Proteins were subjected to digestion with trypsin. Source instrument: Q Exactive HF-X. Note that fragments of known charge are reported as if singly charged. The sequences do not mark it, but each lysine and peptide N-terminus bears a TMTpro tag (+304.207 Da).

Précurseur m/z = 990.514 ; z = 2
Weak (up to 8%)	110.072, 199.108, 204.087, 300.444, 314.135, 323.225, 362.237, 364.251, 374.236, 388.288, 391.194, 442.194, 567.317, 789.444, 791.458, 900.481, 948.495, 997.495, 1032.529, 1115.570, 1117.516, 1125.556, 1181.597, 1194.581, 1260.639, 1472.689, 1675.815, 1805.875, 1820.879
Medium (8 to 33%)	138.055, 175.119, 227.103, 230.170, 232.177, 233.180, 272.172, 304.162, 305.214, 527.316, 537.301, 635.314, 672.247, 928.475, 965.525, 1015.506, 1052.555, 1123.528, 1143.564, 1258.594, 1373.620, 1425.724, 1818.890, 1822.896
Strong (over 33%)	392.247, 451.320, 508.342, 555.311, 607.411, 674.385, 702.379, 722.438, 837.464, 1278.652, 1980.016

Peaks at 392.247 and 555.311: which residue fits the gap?
The separation is 163.064, consistent with tyrosine (Y) at residue mass 163.063.

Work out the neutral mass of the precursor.
Neutral mass = 2 × (m/z − 1.00728) = 1979.013 Da.

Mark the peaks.
internal-PE-CO 199.11 | internal-PE 227.10 | tag ion 305.21 | internal-PES 314.14 | a1 364.25 | b1 392.25 | internal-PESQ 442.19 | y1 451.32 | y2 508.34 | a2 527.32 | b2-H2O 537.30 | b2 555.31 | y3 607.41 | internal-PESQN[Deamidated]D 672.25 | a3 674.39 | b3 702.38 | y4 722.44 | y5 837.46 | a5 900.48 | b5 928.48 | y6-NH3 948.50 | y6 965.53 | b6-H2O 997.50 | b6 1015.51 | y7 1052.56 | a7 1115.57 | b7-H2O 1125.56 | b7 1143.56 | y8 1181.60 | b8 1258.59 | y9-H2O 1260.64 | y9 1278.65 | b9 1373.62 | y10 1425.72 | b10 1472.69 | parent 1980.02

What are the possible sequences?
1) SYFPESQN[Deamidated]DVGK - secure, 99%

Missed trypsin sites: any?
Missed cleavages: none.